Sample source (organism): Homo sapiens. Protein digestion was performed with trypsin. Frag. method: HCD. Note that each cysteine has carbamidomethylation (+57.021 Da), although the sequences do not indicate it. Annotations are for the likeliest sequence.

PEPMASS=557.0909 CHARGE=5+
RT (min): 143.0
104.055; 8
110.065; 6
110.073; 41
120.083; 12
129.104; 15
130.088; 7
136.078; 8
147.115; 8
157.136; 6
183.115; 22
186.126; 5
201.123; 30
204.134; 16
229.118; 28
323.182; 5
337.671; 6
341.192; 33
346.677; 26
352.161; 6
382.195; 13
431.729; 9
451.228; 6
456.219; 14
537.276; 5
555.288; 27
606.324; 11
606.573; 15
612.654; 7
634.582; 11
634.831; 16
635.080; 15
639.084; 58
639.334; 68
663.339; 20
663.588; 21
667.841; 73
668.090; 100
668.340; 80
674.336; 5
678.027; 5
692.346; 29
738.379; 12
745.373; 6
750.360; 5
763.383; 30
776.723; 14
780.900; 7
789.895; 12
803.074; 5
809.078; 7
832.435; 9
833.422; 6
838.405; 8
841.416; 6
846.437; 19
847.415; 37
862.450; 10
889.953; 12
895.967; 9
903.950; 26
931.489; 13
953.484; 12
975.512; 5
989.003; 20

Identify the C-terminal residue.
K = lysine.

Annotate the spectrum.
147.115 is y1 | 204.134 is y2 | 341.192 is y3 | 456.219 is y4 | 555.288 is y5 | 692.346 is y6 | 346.677 is y6²⁺ | 763.383 is y7 | 382.195 is y7²⁺ | 862.450 is y8 | 431.729 is y8²⁺ | 612.654 is y16³⁺ | 678.027 is y18³⁺ | 229.118 is b2 | 750.360 is b6 | 847.415 is b7 | 903.950 is b15²⁺ | 130.088 is y1-NH3 | 323.182 is y3-H2O | 537.276 is y5-H2O | 674.336 is y6-H2O | 337.671 is y6-H2O²⁺ | 745.373 is y7-H2O | 201.123 is a2 | 352.161 is HVD internal | 104.055 is immonium M | 110.073 is immonium H | 120.083 is immonium F

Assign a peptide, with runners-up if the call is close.
* LDMSRFPVENIRNFSIVAHVDHGK, 99%